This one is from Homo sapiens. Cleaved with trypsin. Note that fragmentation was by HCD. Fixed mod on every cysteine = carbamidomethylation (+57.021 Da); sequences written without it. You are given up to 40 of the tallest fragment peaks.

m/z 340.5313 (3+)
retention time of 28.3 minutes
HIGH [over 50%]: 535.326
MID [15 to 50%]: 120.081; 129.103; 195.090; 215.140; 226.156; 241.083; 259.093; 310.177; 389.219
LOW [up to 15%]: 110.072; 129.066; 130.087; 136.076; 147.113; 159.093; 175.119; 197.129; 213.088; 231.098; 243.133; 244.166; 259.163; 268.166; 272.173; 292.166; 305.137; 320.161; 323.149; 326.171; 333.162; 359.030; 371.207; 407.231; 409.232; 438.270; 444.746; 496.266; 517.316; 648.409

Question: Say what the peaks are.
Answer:
147.113 y(1) +K
310.177 y(2) +Y
438.270 y(3) +K
535.326 y(4) +P
268.166 y(4)(2+)
648.409 y(5) +I
243.133 b(2) +LE
129.103 y(1)-H2O
130.087 y(1)-NH3
292.166 y(2)-H2O
517.316 y(4)-H2O
444.746 y(7)-H2O(2+)
215.140 a(2)
226.156 int. PK
231.098 int. EE-CO
241.083 int. EE-H2O
259.093 int. EE
389.219 int. PKY
136.076 imm(Y)

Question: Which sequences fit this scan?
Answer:
1) LEEIPKYK (0.99)